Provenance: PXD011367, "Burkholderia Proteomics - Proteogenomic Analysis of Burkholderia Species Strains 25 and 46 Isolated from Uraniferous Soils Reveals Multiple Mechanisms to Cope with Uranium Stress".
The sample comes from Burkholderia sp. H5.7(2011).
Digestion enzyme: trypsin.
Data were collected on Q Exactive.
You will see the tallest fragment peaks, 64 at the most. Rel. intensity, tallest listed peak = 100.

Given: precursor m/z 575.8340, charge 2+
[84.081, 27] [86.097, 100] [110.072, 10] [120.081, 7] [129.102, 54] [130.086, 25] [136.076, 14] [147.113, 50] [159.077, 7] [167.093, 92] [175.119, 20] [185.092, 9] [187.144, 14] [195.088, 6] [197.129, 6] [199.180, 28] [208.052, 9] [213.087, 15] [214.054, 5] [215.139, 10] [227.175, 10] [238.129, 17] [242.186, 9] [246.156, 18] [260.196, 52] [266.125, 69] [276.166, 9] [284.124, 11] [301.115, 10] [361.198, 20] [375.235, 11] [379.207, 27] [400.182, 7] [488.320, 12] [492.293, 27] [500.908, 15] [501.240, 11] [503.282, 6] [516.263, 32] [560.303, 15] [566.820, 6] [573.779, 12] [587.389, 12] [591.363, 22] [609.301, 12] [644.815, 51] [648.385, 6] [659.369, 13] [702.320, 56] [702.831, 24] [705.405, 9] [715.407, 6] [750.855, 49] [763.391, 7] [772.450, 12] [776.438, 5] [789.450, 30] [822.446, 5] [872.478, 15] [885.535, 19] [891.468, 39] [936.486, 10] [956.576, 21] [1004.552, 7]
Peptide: H[Carbamidomethyl]ALIVGGADLK
Conf.: 85%
Formula: C51H87N15O15
Precursor mass error: +2.5 ppm
Matched intensity: 59%
Bond coverage: 10 of 10
Protein: Uncharacterized protein (WJ35_21710, A0A1B4LPC4)
Neutral mass: 1149.653 Da
Residues whose order the peaks leave open: none
Peak assignments:
ion	m/z
y1	147.113
y2	260.196
y5	503.282
y6	560.303
y7	659.369
y8	772.450
y9	885.535
y10	956.576
b2	266.125
b3	379.207
b4	492.293
b5	591.363
b6	648.385
b7	705.405
b8	776.438
b9	891.468
b10	1004.552
y1-H2O	129.102
y1-NH3	130.086
y2-H2O	242.186
b3-H2O	361.198
a1	167.093
a2	238.129
internal LI-CO	199.180
internal LI	227.175
internal GGAD	301.115
imm(K-NH3)	84.081
imm(L/I)	86.097
imm(H)	110.072